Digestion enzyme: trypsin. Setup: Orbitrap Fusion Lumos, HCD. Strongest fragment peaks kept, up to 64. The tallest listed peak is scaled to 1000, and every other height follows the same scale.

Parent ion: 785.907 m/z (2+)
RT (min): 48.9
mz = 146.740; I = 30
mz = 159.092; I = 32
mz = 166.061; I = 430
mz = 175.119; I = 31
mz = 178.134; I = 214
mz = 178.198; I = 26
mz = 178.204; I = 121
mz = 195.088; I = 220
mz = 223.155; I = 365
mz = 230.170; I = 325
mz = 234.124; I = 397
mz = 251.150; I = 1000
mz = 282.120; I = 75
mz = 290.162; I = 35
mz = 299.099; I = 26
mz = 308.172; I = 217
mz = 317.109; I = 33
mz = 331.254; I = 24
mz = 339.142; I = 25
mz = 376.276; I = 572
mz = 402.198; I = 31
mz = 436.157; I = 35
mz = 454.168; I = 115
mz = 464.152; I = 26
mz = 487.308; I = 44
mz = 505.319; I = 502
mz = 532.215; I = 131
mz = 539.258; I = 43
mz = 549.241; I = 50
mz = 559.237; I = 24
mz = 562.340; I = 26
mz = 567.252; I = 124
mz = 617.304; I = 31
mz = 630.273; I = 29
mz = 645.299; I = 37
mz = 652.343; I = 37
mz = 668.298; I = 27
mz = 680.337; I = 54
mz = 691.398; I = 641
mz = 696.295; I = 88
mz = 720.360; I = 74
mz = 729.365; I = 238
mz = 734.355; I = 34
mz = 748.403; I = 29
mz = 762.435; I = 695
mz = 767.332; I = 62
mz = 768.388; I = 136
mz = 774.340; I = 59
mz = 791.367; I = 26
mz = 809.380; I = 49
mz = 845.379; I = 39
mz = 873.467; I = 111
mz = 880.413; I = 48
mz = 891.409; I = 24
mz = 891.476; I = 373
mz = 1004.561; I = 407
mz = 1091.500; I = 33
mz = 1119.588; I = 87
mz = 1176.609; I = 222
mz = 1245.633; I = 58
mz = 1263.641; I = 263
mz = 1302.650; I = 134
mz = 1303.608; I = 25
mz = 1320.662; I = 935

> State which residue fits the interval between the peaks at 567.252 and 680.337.
Subtraction gives 113.085, which matches the residue mass of leucine or isoleucine (L/I) (113.084).

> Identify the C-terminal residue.
Lysine, written K.

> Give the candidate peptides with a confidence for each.
LHGSGDLEAWEK(tmt), 99%

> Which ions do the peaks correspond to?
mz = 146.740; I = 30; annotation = unknown
mz = 159.092; I = 32; annotation = imm(W)
mz = 166.061; I = 430; annotation = unknown
mz = 175.119; I = 31; annotation = unknown
mz = 178.134; I = 214; annotation = unknown
mz = 178.198; I = 26; annotation = unknown
mz = 178.204; I = 121; annotation = unknown
mz = 195.088; I = 220; annotation = internal-HG
mz = 223.155; I = 365; annotation = a2
mz = 230.170; I = 325; annotation = intact tag
mz = 234.124; I = 397; annotation = unknown
mz = 251.150; I = 1000; annotation = b2
mz = 282.120; I = 75; annotation = internal-HGS
mz = 290.162; I = 35; annotation = b3-H2O
mz = 299.099; I = 26; annotation = unknown
mz = 308.172; I = 217; annotation = b3
mz = 317.109; I = 33; annotation = internal-GSGD
mz = 331.254; I = 24; annotation = unknown
mz = 339.142; I = 25; annotation = internal-HGSG
mz = 376.276; I = 572; annotation = y1
mz = 402.198; I = 31; annotation = unknown
mz = 436.157; I = 35; annotation = unknown
mz = 454.168; I = 115; annotation = unknown
mz = 464.152; I = 26; annotation = unknown
mz = 487.308; I = 44; annotation = y2-H2O
mz = 505.319; I = 502; annotation = y2
mz = 532.215; I = 131; annotation = unknown
mz = 539.258; I = 43; annotation = a6
mz = 549.241; I = 50; annotation = b6-H2O
mz = 559.237; I = 24; annotation = unknown
mz = 562.340; I = 26; annotation = unknown
mz = 567.252; I = 124; annotation = b6
mz = 617.304; I = 31; annotation = unknown
mz = 630.273; I = 29; annotation = unknown
mz = 645.299; I = 37; annotation = unknown
mz = 652.343; I = 37; annotation = a7
mz = 668.298; I = 27; annotation = unknown
mz = 680.337; I = 54; annotation = b7
mz = 691.398; I = 641; annotation = y3
mz = 696.295; I = 88; annotation = unknown
mz = 720.360; I = 74; annotation = y11-H2O++
mz = 729.365; I = 238; annotation = y11++
mz = 734.355; I = 34; annotation = unknown
mz = 748.403; I = 29; annotation = unknown
mz = 762.435; I = 695; annotation = y4
mz = 767.332; I = 62; annotation = unknown
mz = 768.388; I = 136; annotation = unknown
mz = 774.340; I = 59; annotation = unknown
mz = 791.367; I = 26; annotation = b8-H2O
mz = 809.380; I = 49; annotation = b8
mz = 845.379; I = 39; annotation = unknown
mz = 873.467; I = 111; annotation = y5-H2O
mz = 880.413; I = 48; annotation = b9
mz = 891.409; I = 24; annotation = unknown
mz = 891.476; I = 373; annotation = y5
mz = 1004.561; I = 407; annotation = y6
mz = 1091.500; I = 33; annotation = unknown
mz = 1119.588; I = 87; annotation = y7
mz = 1176.609; I = 222; annotation = y8
mz = 1245.633; I = 58; annotation = y9-H2O
mz = 1263.641; I = 263; annotation = y9
mz = 1302.650; I = 134; annotation = y10-H2O
mz = 1303.608; I = 25; annotation = unknown
mz = 1320.662; I = 935; annotation = y10

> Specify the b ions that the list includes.
b2, b3, b6, b7, b8 and b9.